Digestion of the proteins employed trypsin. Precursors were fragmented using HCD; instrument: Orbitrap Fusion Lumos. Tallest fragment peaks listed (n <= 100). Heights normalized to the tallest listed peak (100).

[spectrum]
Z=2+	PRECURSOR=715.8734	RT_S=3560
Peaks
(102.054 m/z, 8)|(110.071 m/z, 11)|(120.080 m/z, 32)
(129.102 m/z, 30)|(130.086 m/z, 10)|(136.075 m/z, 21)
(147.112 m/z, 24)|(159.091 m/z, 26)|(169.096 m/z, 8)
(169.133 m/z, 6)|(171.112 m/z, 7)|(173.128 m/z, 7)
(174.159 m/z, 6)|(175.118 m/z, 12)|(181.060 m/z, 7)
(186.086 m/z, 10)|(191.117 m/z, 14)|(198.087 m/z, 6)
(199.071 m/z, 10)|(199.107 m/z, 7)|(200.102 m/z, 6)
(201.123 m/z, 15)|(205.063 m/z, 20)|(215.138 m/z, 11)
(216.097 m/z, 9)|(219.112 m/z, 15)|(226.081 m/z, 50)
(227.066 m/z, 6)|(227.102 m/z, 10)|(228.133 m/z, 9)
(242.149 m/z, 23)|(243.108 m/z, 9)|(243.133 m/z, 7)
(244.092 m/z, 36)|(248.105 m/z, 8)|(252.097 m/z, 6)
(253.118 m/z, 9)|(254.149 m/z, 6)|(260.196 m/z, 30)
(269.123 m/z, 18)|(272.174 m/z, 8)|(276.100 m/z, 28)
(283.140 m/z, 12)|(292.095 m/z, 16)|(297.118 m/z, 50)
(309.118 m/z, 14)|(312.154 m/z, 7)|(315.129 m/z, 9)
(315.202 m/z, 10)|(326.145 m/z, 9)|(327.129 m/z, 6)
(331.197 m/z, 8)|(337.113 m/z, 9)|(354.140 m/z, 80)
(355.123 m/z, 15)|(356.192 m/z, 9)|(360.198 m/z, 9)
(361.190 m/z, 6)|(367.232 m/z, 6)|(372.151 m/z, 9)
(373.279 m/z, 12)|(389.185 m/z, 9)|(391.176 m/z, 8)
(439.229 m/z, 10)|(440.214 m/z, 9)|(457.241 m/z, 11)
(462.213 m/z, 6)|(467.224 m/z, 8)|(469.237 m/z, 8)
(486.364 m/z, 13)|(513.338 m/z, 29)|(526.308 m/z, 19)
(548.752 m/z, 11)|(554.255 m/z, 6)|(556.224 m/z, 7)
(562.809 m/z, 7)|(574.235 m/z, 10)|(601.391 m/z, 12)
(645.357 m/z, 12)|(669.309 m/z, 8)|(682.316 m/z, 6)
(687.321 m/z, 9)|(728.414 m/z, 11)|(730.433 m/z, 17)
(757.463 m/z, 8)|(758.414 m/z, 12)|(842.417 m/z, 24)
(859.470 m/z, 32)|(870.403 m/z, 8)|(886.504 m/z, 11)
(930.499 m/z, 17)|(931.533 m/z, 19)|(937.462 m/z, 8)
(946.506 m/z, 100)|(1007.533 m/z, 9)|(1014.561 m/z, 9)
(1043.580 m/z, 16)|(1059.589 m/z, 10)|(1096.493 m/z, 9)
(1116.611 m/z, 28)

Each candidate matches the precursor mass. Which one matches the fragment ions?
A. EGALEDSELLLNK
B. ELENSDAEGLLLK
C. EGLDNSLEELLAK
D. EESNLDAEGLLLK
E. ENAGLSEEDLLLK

Answer: E

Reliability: secure
Peaks accounted for: {"147.112": "y1", "260.196": "y2", "373.279": "y3", "486.364": "y4", "601.391": "y5", "730.433": "y6", "859.470": "y7", "946.506": "y8", "1059.589": "y9", "1116.611": "y10", "244.092": "b2", "315.129": "b3", "372.151": "b4", "129.102": "y1-H2O", "130.086": "y1-NH3", "226.081": "b2-H2O", "227.066": "b2-NH3", "297.118": "b3-H2O", "354.140": "b4-H2O", "355.123": "b4-NH3", "467.224": "b5-H2O", "554.255": "b6-H2O", "102.054": "a1", "216.097": "a2", "242.149": "int. AGL", "243.108": "int. NAG", "356.192": "int. NAGL"}